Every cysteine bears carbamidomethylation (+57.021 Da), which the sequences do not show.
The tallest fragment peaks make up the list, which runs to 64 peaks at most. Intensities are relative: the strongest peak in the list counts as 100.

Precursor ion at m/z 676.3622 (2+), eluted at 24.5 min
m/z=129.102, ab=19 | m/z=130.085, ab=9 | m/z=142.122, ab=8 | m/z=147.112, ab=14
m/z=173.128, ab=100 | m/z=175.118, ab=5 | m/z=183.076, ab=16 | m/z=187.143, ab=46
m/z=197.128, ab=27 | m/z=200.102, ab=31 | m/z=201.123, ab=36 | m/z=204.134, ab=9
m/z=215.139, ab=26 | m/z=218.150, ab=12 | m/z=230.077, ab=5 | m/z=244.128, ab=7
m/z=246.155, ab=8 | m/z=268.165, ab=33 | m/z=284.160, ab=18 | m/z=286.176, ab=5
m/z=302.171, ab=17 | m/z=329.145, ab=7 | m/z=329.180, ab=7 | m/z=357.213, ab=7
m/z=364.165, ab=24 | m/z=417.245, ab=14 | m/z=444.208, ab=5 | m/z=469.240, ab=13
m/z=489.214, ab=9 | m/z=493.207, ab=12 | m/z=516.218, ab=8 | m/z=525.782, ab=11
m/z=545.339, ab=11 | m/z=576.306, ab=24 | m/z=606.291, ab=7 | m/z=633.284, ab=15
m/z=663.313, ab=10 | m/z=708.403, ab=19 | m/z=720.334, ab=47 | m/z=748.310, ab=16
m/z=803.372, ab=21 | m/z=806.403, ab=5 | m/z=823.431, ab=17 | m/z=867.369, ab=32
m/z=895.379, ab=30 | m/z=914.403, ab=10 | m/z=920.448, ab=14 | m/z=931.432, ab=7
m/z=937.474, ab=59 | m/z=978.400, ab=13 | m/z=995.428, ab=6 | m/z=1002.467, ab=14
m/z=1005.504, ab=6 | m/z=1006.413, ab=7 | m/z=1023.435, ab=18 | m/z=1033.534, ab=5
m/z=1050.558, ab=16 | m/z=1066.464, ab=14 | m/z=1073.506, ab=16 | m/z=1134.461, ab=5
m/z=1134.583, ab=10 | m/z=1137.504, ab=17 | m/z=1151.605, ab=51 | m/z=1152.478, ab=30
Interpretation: TVTLNDYKAQAK
Est. probability: 0.99
Molecular formula: C59H98N16O20; Calculated monoisotopic mass: 1350.7143 Da; Precursor error: -3.3 ppm; Explained intensity: 48%; Protein match: Outer membrane protein-like protein (Fjoh_3070, A5FFD1); Residues: 123-134; Organism: Flavobacterium johnsoniae; Order not shown by the fragments: T1-V2, A9-Q10
Ion assignments:
mz,ion
173.128,a2
937.474,y8
1151.605,y10
201.123,b2
200.102,internal AQ
576.306,y10^2
129.102,y1-H2O
708.403,y6
284.160,b3-H2O
302.171,b3
823.431,y7
1050.558,y9
417.245,y4
920.448,y8-NH3
147.112,y1
469.240,y8^2
218.150,y2
545.339,y5
525.782,y9^2
1134.583,b10
130.085,y1-NH3
329.180,y3-NH3
230.077,internal ND
1033.534,y9-NH3
444.208,internal TLND
806.403,y7-NH3
Likely co-fragmented peptide: LTAAQM[Oxidation]GGLECGK (2+), giving y2 204.134, b2 215.139, b3 286.176, b4 357.213, y3 364.165, y4 493.207, y5 606.291, y6 663.313, y7 720.334, y8 867.369, y9 995.428, y10 1066.464, y11 1137.504

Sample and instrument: The sample originates from Flavobacterium johnsoniae UW101. The study characterises the O-glycoproteome of the gliding Bacteroidota bacterium Flavobacterium johnsoniae, identifying glycosylation sites and the major glycan structure. Cells were fractionated into membrane (cell envelope), soluble and culture fluid fractions. Each fraction was separated by SDS-PAGE into 12 bands and analysed. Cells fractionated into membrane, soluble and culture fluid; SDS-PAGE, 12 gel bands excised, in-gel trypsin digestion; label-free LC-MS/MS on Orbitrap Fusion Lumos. Peptides were generated by digestion with trypsin. Run on Orbitrap Fusion Lumos.